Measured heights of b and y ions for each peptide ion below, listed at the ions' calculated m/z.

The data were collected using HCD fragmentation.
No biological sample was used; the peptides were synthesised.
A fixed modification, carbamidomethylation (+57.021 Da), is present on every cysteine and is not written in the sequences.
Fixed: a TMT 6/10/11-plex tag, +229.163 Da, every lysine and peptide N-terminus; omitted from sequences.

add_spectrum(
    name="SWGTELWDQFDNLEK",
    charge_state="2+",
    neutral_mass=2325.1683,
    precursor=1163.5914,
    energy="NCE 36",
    mzs=[317.202,376.276,503.282,505.318,560.303,661.351,732.445,790.393,847.472,903.477,994.541,1089.557,1122.599,1204.584,1237.626,1423.706,1594.738],
    intensities=[57,79,21,61,15,18,83,100,14,50,16,18,21,72,23,41,19],
    ann=["b1","y1","b2","y2","b3","b4","y4","b5","y5","b6","y6","b7","y7","b8","y8","y9","b11"]
)

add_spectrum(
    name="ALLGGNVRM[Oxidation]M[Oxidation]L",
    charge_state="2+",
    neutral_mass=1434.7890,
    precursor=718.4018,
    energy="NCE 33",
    mzs=[279.137,301.207,414.291,426.173,505.819,527.375,579.337,584.397,652.854,755.461,854.530,909.428,1010.631,1022.512,1135.596],
    intensities=[13,92,100,11,71,77,15,17,16,35,32,24,3,18,12],
    ann=["y2","b1","b2","y3","b8(2+)","b3","b9(2+)","b4","b10(2+)","b6","b7","y8","b8","y9","y10"]
)

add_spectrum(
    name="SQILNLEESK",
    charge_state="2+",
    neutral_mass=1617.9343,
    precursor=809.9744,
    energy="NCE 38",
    mzs=[317.202,376.276,445.261,463.308,558.345,592.350,671.429,721.393,785.472,834.477,898.556,948.520,1027.599,1061.604,1156.641,1174.688,1243.673,1302.747],
    intensities=[45,30,100,44,56,25,29,20,32,13,10,17,10,13,5,4,2,2],
    ann=["b1","y1","b2","y2","b3","y3","b4","y4","b5","y5","b6","y6","b7","y7","b8","y8","b9","y9"]
)

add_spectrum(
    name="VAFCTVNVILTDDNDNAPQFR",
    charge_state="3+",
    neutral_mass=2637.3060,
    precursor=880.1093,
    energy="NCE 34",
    mzs=[175.119,322.187,547.299,618.336,707.375,732.379,808.422,907.491,961.449,1021.534,1076.476,1120.602,1191.503,1233.686,1292.550,1405.634],
    intensities=[16,8,100,25,40,48,70,47,26,100,36,62,32,15,59,37],
    ann=["y1","y2","y4","y5","b4","y6","b5","b6","y8","b7","y9","b8","y10","b9","y11","y12"]
)

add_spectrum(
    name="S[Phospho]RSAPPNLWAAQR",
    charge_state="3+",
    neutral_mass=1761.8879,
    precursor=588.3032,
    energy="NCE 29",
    mzs=[175.119,277.138,303.178,316.169,320.654,356.173,374.215,397.169,404.699,445.252,453.226,478.259,510.247,526.785,566.789,605.820,631.331,659.829,683.871,695.348,711.339,730.866,744.415,794.895,858.458,955.511,1052.564,1123.601,1210.633],
    intensities=[39,7,3,3,11,44,12,2,26,42,5,8,28,100,31,4,51,8,3,7,18,3,14,3,11,26,29,6,4],
    ann=["y1","b2(2+)","y2","y5(2+)","b3(2+)","b4(2+)","y3","b1","b5(2+)","y4","b6(2+)","y8(2+)","b7(2+)","y9(2+)","b8(2+)","y11(2+)","y5","b9(2+)","y12(2+)","b10(2+)","b4","b11(2+)","y6","b12(2+)","y7","y8","y9","y10","y11"]
)

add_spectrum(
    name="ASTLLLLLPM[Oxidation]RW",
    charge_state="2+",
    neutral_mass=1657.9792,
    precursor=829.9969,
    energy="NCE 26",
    mzs=[301.207,388.239,489.287,602.371,605.286,715.455,718.370,727.952,941.623,944.539,1054.707,1057.623,1358.786],
    intensities=[50,20,30,40,100,70,70,90,60,20,90,20,10],
    ann=["b1","b2","b3","b4","y4","b5","y5","b11(2+)","b7","y7","b8","y8","y11"]
)

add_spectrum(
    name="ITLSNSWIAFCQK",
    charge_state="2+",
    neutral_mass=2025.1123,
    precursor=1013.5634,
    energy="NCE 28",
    mzs=[343.254,376.276,444.302,504.334,557.386,644.418,664.365,758.461,811.433,845.493,882.471,995.555,1031.572,1144.656,1181.634,1215.693,1268.666,1362.762,1382.709,1469.741,1522.793,1582.825,1650.851,1683.873],
    intensities=[77,43,38,23,45,28,41,27,52,32,100,45,36,58,24,30,21,22,19,37,7,8,7,23],
    ann=["b1","y1","b2","y2","b3","b4","y3","b5","y4","b6","y5","y6","b7","b8","y7","b9","y8","b10","y9","y10","b11","y11","b12","y12"]
)

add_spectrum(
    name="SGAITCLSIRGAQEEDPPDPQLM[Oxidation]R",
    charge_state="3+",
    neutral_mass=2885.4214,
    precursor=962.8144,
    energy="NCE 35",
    mzs=[175.119,317.202,374.224,445.261,558.345,644.866,659.393,660.350,772.924,819.423,837.446,901.967,932.507,959.481,969.482,1019.539,1114.047,1132.623,1917.954],
    intensities=[13,10,7,18,15,5,8,30,2,8,5,10,7,100,10,8,15,3,2],
    ann=["y1","b1","b2","b3","b4","b10(2+)","b5","y5","b13(2+)","b6","b14(2+)","b15(2+)","b7","b16(2+)","y8","b8","b19(2+)","b9","b16"]
)

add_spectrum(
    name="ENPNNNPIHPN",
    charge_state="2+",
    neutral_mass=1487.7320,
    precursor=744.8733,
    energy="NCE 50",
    mzs=[133.061,230.114,359.213,367.172,473.256,570.308,684.351,798.394,912.437],
    intensities=[7,35,44,1,100,9,23,23,20],
    ann=["y1","y2","b1","y3","b2","b3","b4","b5","b6"]
)

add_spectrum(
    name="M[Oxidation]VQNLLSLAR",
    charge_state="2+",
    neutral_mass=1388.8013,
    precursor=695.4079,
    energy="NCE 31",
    mzs=[175.119,246.156,377.206,446.272,476.274,559.356,604.333,672.440,718.376,786.483,831.460,914.542,944.544,1013.610,1031.576,1144.660,1215.697],
    intensities=[100,9,49,17,17,17,17,8,20,27,33,55,29,92,15,7,28],
    ann=["y1","y2","b1","y4","b2","y5","b3","y6","b4","y7","b5","y8","b6","y9","b7","b8","b9"]
)

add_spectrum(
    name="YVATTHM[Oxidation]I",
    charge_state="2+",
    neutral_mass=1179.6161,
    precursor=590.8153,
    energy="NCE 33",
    mzs=[279.137,393.234,416.196,451.750,492.302,525.268,563.339,664.387,765.434,902.493],
    intensities=[36,10,16,100,11,61,22,27,92,14],
    ann=["y2","b1","y3","b6(2+)","b2","b7(2+)","b3","b4","b5","b6"]
)

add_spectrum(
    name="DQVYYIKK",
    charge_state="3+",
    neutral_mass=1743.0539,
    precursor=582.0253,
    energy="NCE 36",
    mzs=[345.197,367.270,376.276,423.812,473.256,505.344,572.324,586.876,636.410,684.900,700.439,733.534,735.387,846.618,898.451,1009.681,1011.535,1172.744,1271.813],
    intensities=[100,15,58,21,59,32,59,61,39,31,91,34,53,22,40,23,28,23,4],
    ann=["b1","y2(2+)","y1","y3(2+)","b2","y4(2+)","b3","y5(2+)","y6(2+)","b7(2+)","y7(2+)","y2","b4","y3","b5","y4","b6","y5","y6"]
)